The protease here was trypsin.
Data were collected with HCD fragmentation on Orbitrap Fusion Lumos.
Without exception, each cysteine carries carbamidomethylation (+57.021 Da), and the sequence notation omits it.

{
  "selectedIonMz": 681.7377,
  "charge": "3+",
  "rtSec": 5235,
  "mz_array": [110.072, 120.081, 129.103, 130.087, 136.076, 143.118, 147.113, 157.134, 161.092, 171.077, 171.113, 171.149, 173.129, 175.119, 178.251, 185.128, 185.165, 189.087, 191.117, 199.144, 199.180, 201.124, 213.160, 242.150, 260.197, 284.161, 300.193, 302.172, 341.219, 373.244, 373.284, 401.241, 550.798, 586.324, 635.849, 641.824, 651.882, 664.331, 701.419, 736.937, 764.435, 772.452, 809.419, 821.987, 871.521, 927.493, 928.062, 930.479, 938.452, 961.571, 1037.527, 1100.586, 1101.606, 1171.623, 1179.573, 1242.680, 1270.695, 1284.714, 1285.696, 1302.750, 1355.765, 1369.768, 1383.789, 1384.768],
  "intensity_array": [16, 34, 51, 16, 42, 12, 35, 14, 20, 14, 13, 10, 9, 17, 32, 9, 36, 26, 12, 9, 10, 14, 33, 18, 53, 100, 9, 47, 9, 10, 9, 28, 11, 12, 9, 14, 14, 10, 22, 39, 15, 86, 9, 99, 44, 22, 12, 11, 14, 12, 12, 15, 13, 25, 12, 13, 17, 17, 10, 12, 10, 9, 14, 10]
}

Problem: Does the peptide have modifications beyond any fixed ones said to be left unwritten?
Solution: Modifications to report: none.

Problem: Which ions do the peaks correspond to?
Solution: 129.103: y1-H2O, 130.087: y1-NH3, 136.076: immonium Y, 143.118: int VA-CO, 147.113: y1, 157.134: int AI-CO, 161.092: a2, 171.077: b2-H2O, 171.113: int VA, 171.149: int VV-CO, 173.129: int SL-CO, 185.128: int AI, 185.165: int LV-CO, 189.087: b2, 199.144: int VV, 201.124: int SL, 213.160: int LV, 242.150: int VAA, 260.197: y2, 284.161: b3-H2O, 300.193: int SLV, 302.172: b3, 341.219: int VVAA, 373.244: a4, 373.284: y3, 401.241: b4, 651.882: y12++, 701.419: y13++, 736.937: y14++, 772.452: y15++, 821.987: y16++, 871.521: y17++, 928.062: y18++, 961.571: y9, 1302.750: y12

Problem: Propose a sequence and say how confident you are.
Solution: TSLVVAAVANRPGSLYAILK
Posterior probability: 0.99

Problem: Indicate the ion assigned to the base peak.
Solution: For m/z 284.161, the assignment is b3-H2O: the first 3 residues (TSL), charge 1+ after loss of water.

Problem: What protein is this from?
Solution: Prephenate dehydratase (pheA, Q2RIU2), residues 192 to 211; number of other genes with the same peptide: 1.

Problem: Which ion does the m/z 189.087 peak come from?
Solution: m/z 189.087: b2, the first 2 residues (TS), charge 1+.

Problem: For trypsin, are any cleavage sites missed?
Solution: No.